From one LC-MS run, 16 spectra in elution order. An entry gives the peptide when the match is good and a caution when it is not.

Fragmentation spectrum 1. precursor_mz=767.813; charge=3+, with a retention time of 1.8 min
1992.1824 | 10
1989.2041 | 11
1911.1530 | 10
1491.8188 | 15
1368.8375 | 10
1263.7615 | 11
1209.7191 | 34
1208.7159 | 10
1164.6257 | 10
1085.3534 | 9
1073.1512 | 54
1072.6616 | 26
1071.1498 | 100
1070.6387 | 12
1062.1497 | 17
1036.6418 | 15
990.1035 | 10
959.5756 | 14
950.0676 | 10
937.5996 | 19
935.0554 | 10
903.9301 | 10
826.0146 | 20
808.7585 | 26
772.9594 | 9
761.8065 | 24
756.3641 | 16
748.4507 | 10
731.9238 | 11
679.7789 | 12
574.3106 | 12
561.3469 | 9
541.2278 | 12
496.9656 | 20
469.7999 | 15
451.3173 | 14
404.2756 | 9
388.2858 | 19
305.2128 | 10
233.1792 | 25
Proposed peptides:
1. (tmtpro)-AK(tmtpro)EPSK(tmtpro)PAEK(tmtpro) (prob. 90%)
Identified fragments: [(451.3173, "y1"), (748.4507, "y4"), (937.5996, "b3"), (561.3469, "b5++"), (826.0146, "b7++"), (761.8065, "precursor-H2O+++"), (305.2128, "cleaved tag")]

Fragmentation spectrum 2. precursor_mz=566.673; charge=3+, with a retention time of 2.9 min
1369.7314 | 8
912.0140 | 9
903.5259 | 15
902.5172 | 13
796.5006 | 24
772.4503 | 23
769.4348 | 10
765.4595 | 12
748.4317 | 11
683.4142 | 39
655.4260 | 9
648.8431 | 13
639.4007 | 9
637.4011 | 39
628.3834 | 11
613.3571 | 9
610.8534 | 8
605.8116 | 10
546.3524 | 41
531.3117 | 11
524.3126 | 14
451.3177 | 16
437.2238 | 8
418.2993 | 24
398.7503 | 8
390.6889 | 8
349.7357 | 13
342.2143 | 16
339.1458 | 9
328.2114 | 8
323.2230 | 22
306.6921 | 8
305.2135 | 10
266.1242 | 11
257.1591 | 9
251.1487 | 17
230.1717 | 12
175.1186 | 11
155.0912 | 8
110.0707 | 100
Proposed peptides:
1. (tmtpro)-LQHLHQWK(tmtpro) (prob. 99%)
Identified fragments: [(451.3177, "y1"), (637.4011, "y2"), (765.4595, "y3"), (902.5172, "y4"), (418.2993, "b1"), (546.3524, "b2"), (683.4142, "b3"), (342.2143, "b3++"), (796.5006, "b4"), (398.7503, "b4++"), (531.3117, "b6++"), (748.4317, "y3-NH3"), (655.4260, "a3"), (251.1487, "HL internal"), (266.1242, "QH internal"), (110.0707, "Imm-H"), (305.2135, "cleaved tag"), (903.5259, "y4 iso1")]

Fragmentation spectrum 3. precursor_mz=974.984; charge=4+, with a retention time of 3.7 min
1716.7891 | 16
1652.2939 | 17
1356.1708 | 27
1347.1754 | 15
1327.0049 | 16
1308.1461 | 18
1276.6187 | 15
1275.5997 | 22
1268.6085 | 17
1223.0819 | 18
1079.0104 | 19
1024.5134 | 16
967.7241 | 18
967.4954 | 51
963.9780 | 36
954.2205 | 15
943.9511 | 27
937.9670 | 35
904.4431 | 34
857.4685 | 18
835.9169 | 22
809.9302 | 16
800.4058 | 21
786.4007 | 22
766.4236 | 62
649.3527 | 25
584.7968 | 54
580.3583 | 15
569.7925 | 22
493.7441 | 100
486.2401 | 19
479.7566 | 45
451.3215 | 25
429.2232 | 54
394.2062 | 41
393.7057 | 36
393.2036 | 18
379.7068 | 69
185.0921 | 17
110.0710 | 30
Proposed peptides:
1. (tmtpro)-EQSHAEISPPAESGQAVEEC(cam)K(tmtpro)EEGEEK(tmtpro) (prob. 90%)
Identified fragments: [(451.3215, "y1"), (580.3583, "y2"), (766.4236, "y4"), (1024.5134, "y6"), (937.9670, "y10++"), (1356.1708, "y19++"), (904.4431, "y19+++"), (649.3527, "b3"), (786.4007, "b4"), (393.7057, "b4++"), (429.2232, "b5++"), (493.7441, "b6++"), (800.4058, "y8-NH3++"), (1347.1754, "y19-H2O++"), (584.7968, "b8-H2O++"), (185.0921, "SP internal"), (110.0710, "Imm-H")]

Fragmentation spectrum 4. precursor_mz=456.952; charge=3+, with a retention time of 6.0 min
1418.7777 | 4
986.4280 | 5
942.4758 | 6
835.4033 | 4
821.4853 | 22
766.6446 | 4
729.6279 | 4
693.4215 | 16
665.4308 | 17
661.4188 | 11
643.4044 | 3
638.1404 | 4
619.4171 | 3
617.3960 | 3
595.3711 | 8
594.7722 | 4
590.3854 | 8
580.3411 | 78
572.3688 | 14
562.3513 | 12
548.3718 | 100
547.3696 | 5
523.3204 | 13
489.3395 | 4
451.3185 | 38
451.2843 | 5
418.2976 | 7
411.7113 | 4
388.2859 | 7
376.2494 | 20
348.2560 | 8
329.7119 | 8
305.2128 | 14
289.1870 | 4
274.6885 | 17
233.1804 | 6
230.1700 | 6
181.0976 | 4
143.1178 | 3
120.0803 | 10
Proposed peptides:
1. (tmtpro)-AFGLQPK(tmtpro) (prob. 99%)
Identified fragments: [(451.3185, "y1"), (548.3718, "y2"), (274.6885, "y2++"), (376.2494, "b1"), (523.3204, "b2"), (580.3411, "b3"), (693.4215, "b4"), (821.4853, "b5"), (348.2560, "a1"), (665.4308, "a4"), (451.2843, "precursor-NH3+++"), (120.0803, "Imm-F"), (305.2128, "cleaved tag")]

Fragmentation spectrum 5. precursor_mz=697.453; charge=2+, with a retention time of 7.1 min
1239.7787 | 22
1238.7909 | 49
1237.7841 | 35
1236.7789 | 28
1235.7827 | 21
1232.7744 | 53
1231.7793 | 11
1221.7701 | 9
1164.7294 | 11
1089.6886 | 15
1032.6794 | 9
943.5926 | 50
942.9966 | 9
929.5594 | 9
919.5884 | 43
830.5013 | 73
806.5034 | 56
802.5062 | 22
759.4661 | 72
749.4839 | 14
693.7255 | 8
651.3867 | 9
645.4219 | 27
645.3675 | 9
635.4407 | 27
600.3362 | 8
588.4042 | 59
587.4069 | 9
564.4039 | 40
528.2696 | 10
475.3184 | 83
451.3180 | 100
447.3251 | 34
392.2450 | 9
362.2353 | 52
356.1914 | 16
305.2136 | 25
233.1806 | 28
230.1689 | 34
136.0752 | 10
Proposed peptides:
1. (tmtpro)-GILGNAIK(tmtpro) (prob. 99%)
Identified fragments: [(451.3180, "y1"), (564.4039, "y2"), (635.4407, "y3"), (749.4839, "y4"), (806.5034, "y5"), (919.5884, "y6"), (1032.6794, "y7"), (362.2353, "b1"), (475.3184, "b2"), (588.4042, "b3"), (645.4219, "b4"), (759.4661, "b5"), (830.5013, "b6"), (943.5926, "b7"), (447.3251, "a2"), (802.5062, "a6"), (356.1914, "LGNA internal"), (305.2136, "cleaved tag")]

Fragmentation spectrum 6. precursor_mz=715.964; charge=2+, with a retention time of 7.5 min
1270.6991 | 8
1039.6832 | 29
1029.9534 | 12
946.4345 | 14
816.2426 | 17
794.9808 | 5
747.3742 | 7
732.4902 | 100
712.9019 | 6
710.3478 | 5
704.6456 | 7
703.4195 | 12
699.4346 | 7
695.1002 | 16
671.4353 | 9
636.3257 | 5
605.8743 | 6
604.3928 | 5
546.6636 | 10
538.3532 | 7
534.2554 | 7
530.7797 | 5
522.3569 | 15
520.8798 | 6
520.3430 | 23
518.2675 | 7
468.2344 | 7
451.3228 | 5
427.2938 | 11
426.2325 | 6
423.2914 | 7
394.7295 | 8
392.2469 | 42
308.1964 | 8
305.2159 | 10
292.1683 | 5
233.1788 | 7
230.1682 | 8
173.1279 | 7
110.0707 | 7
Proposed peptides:
1. (tmtpro)-SPPIPLAK(tmtpro) (prob. 99%)
Identified fragments: [(451.3228, "y1"), (522.3569, "y2"), (732.4902, "y4"), (423.2914, "y5++"), (1039.6832, "y7"), (520.3430, "y7++"), (392.2469, "b1"), (699.4346, "b4"), (308.1964, "PPI internal"), (305.2159, "cleaved tag")]

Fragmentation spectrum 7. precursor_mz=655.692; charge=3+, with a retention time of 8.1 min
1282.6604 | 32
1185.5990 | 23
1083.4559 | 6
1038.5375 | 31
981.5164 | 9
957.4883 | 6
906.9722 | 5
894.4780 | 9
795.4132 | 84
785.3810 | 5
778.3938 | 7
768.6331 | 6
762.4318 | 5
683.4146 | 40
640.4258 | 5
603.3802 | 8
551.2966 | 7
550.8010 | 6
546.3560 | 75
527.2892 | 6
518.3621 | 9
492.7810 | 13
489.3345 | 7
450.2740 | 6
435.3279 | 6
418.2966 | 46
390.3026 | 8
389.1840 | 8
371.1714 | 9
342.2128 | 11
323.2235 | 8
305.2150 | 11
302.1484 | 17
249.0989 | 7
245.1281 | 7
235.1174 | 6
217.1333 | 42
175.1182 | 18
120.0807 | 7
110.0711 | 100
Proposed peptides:
1. (tmtpro)-IQHPFGSVPFGYGVR (prob. 99%)
Identified fragments: [(175.1182, "y1"), (551.2966, "y5"), (795.4132, "y7"), (894.4780, "y8"), (981.5164, "y9"), (1038.5375, "y10"), (1185.5990, "y11"), (1282.6604, "y12"), (418.2966, "b1"), (546.3560, "b2"), (683.4146, "b3"), (342.2128, "b3++"), (492.7810, "b6++"), (778.3938, "y7-NH3"), (527.2892, "b7-H2O++"), (390.3026, "a1"), (518.3621, "a2"), (217.1333, "PF-CO internal"), (235.1174, "HP internal"), (245.1281, "PF internal"), (302.1484, "PFG internal"), (389.1840, "PFGS internal"), (110.0711, "Imm-H"), (120.0807, "Imm-F"), (305.2150, "cleaved tag")]

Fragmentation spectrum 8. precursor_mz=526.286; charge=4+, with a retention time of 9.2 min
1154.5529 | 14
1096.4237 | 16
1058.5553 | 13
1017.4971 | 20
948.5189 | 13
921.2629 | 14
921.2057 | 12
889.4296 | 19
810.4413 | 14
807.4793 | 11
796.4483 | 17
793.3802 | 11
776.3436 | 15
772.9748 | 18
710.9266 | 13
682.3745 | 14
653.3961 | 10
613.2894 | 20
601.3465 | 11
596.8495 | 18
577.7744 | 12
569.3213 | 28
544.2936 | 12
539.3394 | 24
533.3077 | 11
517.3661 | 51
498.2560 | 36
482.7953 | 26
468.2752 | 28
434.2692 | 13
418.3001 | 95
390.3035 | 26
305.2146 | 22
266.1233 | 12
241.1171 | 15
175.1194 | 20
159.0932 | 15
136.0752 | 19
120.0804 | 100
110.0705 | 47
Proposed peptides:
1. (tmtpro)-IVFGNIHQIYDWHR (prob. 99%)
Identified fragments: [(175.1194, "y1"), (498.2560, "y3"), (613.2894, "y4"), (776.3436, "y5"), (889.4296, "y6"), (1017.4971, "y7"), (1154.5529, "y8"), (577.7744, "y8++"), (793.3802, "y12++"), (418.3001, "b1"), (517.3661, "b2"), (241.1171, "y3-NH3++"), (390.3035, "a1"), (266.1233, "HQ internal"), (110.0705, "Imm-H"), (120.0804, "Imm-F"), (136.0752, "Imm-Y"), (159.0932, "Imm-W"), (305.2146, "cleaved tag")]

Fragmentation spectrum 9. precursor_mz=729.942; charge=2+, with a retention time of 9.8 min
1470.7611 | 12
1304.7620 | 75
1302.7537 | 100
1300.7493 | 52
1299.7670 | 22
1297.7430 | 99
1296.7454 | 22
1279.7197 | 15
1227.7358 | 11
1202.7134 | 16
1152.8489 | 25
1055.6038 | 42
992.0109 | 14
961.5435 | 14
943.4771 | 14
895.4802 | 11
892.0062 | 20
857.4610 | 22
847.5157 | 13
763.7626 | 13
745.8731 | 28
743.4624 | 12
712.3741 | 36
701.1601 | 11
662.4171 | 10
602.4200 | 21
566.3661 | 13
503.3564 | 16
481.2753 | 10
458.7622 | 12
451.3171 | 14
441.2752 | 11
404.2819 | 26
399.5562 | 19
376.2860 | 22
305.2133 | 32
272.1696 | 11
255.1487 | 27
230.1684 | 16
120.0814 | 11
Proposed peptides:
1. (tmtpro)-VVVMNNILPR (prob. 99%)
Identified fragments: [(272.1696, "y2"), (857.4610, "y7"), (1055.6038, "y9"), (404.2819, "b1"), (503.3564, "b2"), (602.4200, "b3"), (847.5157, "b5"), (961.5435, "b6"), (255.1487, "y2-NH3"), (376.2860, "a1"), (305.2133, "cleaved tag")]

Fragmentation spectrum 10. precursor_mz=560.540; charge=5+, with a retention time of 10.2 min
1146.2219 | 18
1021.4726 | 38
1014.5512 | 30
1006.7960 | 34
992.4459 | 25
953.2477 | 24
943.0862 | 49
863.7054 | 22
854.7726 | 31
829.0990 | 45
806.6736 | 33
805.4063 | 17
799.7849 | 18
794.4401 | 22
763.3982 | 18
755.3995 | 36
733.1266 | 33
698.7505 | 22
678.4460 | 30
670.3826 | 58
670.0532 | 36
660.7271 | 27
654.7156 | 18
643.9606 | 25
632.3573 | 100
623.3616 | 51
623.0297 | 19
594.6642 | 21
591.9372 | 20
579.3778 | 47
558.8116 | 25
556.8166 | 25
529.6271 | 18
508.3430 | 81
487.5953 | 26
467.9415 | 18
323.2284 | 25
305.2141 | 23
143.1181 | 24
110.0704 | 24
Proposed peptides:
1. (tmtpro)-QMELHPDK(tmtpro)PPILLVAGK(tmtpro) (prob. 90%)
Identified fragments: [(508.3430, "y2"), (579.3778, "y3"), (678.4460, "y4"), (794.4401, "b8++"), (594.6642, "b10+++"), (632.3573, "b11+++"), (670.0532, "b12+++"), (110.0704, "Imm-H"), (305.2141, "cleaved tag"), (670.3826, "b12+++ iso1")]

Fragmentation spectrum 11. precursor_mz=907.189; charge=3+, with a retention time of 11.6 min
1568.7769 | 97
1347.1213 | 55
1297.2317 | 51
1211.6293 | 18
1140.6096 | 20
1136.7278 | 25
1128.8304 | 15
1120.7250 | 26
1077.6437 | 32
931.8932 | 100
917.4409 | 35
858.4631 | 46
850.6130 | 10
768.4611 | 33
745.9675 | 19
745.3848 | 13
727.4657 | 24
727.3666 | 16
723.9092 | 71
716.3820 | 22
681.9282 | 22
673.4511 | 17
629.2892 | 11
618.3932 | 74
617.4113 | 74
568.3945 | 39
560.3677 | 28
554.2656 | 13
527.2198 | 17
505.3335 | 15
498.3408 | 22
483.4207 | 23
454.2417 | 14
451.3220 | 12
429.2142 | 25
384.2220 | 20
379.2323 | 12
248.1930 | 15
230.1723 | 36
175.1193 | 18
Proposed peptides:
1. (tmtpro)-K(tmtpro)LQAALEQAQATLTSPEVGR (prob. 90%)
Identified fragments: [(175.1193, "y1"), (745.3848, "y7"), (858.4631, "y8"), (850.6130, "b2"), (1120.7250, "b5"), (617.4113, "b6++"), (681.9282, "b7++"), (745.9675, "b8++"), (727.3666, "y7-H2O"), (1140.6096, "y11-H2O"), (1211.6293, "y12-H2O"), (384.2220, "LQAA internal")]

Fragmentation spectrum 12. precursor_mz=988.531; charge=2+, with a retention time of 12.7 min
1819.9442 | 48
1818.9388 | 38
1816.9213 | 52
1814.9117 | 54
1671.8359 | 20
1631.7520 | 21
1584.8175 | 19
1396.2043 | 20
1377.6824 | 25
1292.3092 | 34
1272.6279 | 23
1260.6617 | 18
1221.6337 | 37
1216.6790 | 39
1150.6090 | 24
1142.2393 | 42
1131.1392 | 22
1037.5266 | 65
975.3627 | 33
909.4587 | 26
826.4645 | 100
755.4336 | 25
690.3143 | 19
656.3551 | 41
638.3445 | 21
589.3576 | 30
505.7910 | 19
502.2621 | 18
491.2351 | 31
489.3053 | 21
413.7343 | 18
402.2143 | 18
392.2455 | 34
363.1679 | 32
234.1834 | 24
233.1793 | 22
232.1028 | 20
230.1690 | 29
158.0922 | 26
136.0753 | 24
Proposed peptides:
1. (tmtpro)-SYTVAIAGYALAQMGR (prob. 90%)
Identified fragments: [(491.2351, "y4"), (909.4587, "y8"), (1037.5266, "y10"), (1150.6090, "y11"), (1221.6337, "y12"), (1584.8175, "y15"), (392.2455, "b1"), (656.3551, "b3"), (755.4336, "b4"), (826.4645, "b5"), (158.0922, "y1-NH3"), (638.3445, "b3-H2O"), (363.1679, "AGYA internal"), (136.0753, "Imm-Y")]

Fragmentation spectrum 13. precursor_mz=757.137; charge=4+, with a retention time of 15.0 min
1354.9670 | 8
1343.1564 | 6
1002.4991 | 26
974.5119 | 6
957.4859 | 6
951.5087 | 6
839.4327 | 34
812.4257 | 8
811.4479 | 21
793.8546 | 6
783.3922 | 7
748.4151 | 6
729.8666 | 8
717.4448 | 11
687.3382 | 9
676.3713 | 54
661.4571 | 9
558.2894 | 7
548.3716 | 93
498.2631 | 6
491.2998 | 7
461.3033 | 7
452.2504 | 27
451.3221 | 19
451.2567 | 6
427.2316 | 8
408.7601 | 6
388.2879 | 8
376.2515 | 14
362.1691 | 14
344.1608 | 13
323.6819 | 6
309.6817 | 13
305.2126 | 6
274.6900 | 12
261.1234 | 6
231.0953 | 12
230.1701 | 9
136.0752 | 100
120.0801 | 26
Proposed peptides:
1. (tmtpro)-AWNYYPYTITEYTC(cam)SFLPK(tmtpro) (prob. 90%)
Identified fragments: [(451.3221, "y1"), (548.3716, "y2"), (274.6900, "y2++"), (661.4571, "y3"), (376.2515, "b1"), (676.3713, "b3"), (839.4327, "b4"), (1002.4991, "b5"), (231.0953, "TE internal"), (261.1234, "YP internal"), (344.1608, "PYT-H2O internal"), (362.1691, "PYT internal"), (120.0801, "Imm-F"), (136.0752, "Imm-Y"), (305.2126, "cleaved tag")]

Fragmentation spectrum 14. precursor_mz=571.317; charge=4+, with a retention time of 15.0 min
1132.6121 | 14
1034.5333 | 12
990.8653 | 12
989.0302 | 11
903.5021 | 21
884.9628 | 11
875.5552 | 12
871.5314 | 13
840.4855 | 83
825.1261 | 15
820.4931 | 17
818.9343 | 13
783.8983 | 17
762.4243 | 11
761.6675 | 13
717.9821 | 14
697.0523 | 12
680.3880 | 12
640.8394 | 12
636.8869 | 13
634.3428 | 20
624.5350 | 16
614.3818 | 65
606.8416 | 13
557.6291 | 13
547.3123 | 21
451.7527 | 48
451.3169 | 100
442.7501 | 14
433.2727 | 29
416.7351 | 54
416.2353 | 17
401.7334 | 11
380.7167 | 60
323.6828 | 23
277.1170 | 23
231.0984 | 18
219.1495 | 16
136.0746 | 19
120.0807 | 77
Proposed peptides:
1. (tmtpro)-QNVNAAMVFEFLYK(tmtpro) (prob. 90%)
Identified fragments: [(451.3169, "y1"), (614.3818, "y2"), (818.9343, "y11++"), (433.2727, "b1"), (547.3123, "b2"), (1132.6121, "b8"), (120.0807, "Imm-F"), (136.0746, "Imm-Y")]

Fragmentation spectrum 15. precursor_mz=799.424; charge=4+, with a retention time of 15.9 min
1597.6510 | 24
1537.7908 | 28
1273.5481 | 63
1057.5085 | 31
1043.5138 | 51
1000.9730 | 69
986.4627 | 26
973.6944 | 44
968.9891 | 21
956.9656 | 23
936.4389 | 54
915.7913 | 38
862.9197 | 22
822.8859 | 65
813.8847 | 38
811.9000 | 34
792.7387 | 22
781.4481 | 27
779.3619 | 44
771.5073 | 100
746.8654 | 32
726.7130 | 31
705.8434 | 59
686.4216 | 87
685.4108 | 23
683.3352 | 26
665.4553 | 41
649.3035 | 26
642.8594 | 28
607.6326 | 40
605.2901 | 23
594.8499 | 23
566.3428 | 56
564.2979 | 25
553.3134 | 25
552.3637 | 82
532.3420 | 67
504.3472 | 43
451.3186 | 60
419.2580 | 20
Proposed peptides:
1. (tmtpro)-VM(ox)YMGEEHLFSVEQITAMLLTK(tmtpro) (prob. 45%)
2. (tmtpro)-VMYM(ox)GEEHLFSVEQITAMLLTK(tmtpro) (prob. 40%)
Identified fragments, taking the likeliest candidate: [(451.3186, "y1"), (552.3637, "y2"), (665.4553, "y3"), (649.3035, "b8++"), (705.8434, "b9++"), (779.3619, "b10++"), (822.8859, "b11++"), (1000.9730, "b14++"), (1057.5085, "b15++"), (813.8847, "b11-H2O++")]

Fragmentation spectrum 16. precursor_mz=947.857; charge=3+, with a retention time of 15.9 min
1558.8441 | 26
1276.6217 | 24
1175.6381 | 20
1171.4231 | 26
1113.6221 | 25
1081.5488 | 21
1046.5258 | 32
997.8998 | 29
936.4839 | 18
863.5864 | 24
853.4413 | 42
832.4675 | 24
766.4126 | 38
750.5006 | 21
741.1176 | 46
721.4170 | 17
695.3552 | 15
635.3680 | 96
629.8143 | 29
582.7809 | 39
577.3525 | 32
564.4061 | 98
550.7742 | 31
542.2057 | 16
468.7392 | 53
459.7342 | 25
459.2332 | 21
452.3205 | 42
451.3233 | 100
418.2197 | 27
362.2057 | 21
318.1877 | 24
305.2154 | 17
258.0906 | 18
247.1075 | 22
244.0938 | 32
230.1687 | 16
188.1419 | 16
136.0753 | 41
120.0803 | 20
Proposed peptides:
1. (tmtpro)-STAAMSTYTGIFTDQVLSVLK(tmtpro) (prob. 90%)
Identified fragments: [(451.3233, "y1"), (564.4061, "y2"), (750.5006, "y4"), (863.5864, "y5"), (635.3680, "b4"), (766.4126, "b5"), (853.4413, "b6"), (936.4839, "b7-H2O"), (362.2057, "IFT internal"), (120.0803, "Imm-F"), (136.0753, "Imm-Y"), (305.2154, "cleaved tag")]

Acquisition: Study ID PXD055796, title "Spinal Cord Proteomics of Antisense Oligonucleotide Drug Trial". The sample was sourced from Homo sapiens. Sample conditions: run type: fraction series; material: spinal cord tissue; extract: high-pH reversed-phase peptide fraction; fraction: 28. Proteins were digested with trypsin. How were the spectra acquired? On Orbitrap Astral, using HCD.